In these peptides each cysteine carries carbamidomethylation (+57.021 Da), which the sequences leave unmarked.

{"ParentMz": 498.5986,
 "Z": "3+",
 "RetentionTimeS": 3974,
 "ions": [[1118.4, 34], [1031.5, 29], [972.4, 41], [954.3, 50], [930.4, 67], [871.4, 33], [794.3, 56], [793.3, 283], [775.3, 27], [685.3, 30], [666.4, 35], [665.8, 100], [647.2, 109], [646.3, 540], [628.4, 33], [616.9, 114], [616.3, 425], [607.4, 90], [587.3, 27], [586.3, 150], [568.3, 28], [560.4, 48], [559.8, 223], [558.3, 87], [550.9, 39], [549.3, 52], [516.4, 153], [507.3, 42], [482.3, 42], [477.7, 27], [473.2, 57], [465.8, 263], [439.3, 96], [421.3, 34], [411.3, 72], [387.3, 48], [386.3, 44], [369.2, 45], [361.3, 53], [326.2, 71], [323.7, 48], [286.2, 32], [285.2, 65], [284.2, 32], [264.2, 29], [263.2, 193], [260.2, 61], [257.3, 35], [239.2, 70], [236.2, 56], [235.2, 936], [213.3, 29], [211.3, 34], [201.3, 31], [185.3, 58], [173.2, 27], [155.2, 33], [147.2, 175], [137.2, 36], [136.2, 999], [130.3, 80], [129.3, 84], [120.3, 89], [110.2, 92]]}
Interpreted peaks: {"147.2": "y1 +K", "260.2": "y2 +I", "361.3": "y3 +T", "549.3": "y5 +GM", "646.3": "y6 +P", "323.7": "y6++", "793.3": "y7 +F", "930.4": "y8 +H", "465.8": "y8++", "1031.5": "y9 +T", "516.4": "y9++", "1118.4": "y10 +S", "559.8": "y10++", "616.3": "y11++ +L", "665.8": "y12++ +V", "263.2": "b2 +YV", "473.2": "b8++", "607.4": "y11-H2O++", "558.3": "b10-H2O++", "235.2": "a2", "110.2": "imm. H", "120.3": "imm. F", "136.2": "imm. Y", "647.2": "y6 isotope", "794.3": "y7 isotope"}
What it could be:
1) YVLSTHFPGMTIK - secure
Mods: none
Calculated monoisotopic mass: 1492.7748 Da
Matched intensity: 73%
Cleavages seen: 11 of 12
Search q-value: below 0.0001
Protein match: 5' nucleotidase, deoxy (Pyrimidine), cytosolic type C protein (NT5C) (SPN3US_0248, G5DEZ1)
Taxon: Salmonella phage
Precursor neutral mass: 1492.774 Da
Order not shown by the fragments: G9-M10

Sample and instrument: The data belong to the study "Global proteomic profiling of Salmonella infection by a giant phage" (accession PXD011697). The sample was prepared from Salmonella phage SPN3US. Experimental condition: material: cells; medium: M9CA medium with glucose. Enzyme: trypsin. These spectra were measured on Orbitrap Fusion Lumos. Fragments were measured at unit resolution, so match them within 0.5 m/z.